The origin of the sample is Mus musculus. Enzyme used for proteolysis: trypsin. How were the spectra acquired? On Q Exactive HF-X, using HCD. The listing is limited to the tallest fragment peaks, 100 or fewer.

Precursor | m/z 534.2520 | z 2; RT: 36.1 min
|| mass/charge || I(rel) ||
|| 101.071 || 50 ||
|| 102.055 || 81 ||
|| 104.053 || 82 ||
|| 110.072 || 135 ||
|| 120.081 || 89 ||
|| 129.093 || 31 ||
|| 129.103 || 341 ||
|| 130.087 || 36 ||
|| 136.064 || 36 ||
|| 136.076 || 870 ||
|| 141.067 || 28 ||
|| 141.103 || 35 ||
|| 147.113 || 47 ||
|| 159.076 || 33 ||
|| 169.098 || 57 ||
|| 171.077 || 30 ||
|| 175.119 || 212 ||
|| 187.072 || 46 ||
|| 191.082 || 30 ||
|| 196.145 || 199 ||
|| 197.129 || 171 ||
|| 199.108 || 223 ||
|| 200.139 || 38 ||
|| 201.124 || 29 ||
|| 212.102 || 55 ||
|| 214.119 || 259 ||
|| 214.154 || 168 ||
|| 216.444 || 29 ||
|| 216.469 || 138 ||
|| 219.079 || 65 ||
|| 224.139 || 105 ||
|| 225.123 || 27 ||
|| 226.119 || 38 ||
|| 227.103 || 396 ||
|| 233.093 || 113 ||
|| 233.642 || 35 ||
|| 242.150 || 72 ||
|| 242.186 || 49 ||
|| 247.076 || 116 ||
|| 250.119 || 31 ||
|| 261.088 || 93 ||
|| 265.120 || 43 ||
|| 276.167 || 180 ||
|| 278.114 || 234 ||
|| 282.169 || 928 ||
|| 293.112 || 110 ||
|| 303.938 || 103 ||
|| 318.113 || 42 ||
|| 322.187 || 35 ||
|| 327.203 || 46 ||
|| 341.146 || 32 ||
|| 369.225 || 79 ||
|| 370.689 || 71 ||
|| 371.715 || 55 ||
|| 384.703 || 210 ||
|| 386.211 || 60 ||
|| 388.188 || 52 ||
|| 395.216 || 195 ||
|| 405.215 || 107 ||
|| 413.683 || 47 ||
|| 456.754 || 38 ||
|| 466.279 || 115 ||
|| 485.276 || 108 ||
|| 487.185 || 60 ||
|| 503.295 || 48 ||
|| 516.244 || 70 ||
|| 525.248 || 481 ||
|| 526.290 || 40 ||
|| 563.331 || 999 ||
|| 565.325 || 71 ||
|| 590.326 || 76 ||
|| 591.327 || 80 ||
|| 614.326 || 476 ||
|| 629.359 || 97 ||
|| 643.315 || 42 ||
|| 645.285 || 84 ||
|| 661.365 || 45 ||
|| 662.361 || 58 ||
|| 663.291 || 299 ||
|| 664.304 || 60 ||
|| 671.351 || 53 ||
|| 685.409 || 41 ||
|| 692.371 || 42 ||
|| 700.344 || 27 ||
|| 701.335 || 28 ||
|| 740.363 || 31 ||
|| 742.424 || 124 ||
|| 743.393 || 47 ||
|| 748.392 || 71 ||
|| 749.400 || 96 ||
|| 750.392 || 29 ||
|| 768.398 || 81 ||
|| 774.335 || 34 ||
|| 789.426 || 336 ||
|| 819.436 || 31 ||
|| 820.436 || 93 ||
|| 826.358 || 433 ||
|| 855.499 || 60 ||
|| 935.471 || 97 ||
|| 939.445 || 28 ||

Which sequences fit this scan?
QLYEEETR [90%]

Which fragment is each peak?
a1 (101.071), imm(E) (102.055), imm(Y) (136.076), y1 (175.119), a2 (214.154), b2-H2O (224.139), b2-NH3 (225.123), b2 (242.150), y2 (276.167), b3-NH3 (388.188), b3 (405.215), y6(2+) (413.683), b4-H2O (516.244), prec-H2O(2+) (525.248), b5-H2O (645.285), b5 (663.291), b6-H2O (774.335), y6 (826.358), y7 (939.445)

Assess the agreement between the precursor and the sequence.
Error in ppm: -3.4 (calculated m/z 534.2538).

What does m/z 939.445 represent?
m/z 939.445 represents y7, namely the last 7 residues (LYEEETR), charge 1+.

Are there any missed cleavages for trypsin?
No missed cleavages.